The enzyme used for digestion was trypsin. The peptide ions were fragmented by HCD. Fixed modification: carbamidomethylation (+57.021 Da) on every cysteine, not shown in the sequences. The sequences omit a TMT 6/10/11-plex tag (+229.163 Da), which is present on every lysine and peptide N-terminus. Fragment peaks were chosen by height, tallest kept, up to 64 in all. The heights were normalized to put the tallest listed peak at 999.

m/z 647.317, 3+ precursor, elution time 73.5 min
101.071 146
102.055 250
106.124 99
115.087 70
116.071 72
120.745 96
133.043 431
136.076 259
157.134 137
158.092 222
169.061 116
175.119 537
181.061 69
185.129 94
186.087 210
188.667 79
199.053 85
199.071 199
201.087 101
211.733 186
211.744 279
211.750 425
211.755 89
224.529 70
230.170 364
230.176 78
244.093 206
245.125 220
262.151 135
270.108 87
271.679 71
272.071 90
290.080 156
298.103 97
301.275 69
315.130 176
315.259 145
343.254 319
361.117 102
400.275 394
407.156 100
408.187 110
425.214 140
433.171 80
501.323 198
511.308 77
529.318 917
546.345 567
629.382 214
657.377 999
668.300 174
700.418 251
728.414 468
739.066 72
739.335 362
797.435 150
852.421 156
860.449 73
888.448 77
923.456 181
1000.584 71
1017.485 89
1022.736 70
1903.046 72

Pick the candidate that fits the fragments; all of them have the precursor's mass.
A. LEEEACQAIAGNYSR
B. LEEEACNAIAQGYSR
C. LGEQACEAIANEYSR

C: LGEQACEAIANEYSR. Matched b and y ions stand at 4 for A, 4 for B and 14 for C.

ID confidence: confident
Fragment ions: 657.377 is b4, 529.318 is b3, 175.119 is y1, 728.414 is b5, 133.043 is immonium C(cam), 400.275 is b2, 230.170 is tag ion, 739.335 is y6, 343.254 is b1, 136.076 is immonium Y, 700.418 is a5, 102.055 is immonium E, 158.092 is y1-NH3, 245.125 is y2-NH3, 629.382 is a4, 186.087 is internal-AN, 244.093 is internal-NE, 501.323 is a3, 923.456 is y8, 315.130 is internal-GEQ, 668.300 is y5, 852.421 is y7, 290.080 is internal-CE, 101.071 is immonium Q, 315.259 is a1, 425.214 is y3, 157.134 is internal-AI-CO, 262.151 is y2, 408.187 is y3-NH3, 361.117 is internal-ACE, 201.087 is internal-EA, 407.156 is internal-NEY, 185.129 is internal-AI, 272.071 is internal-CE-H2O, 1017.485 is b7, 511.308 is b3-H2O, 888.448 is b6, 860.449 is a6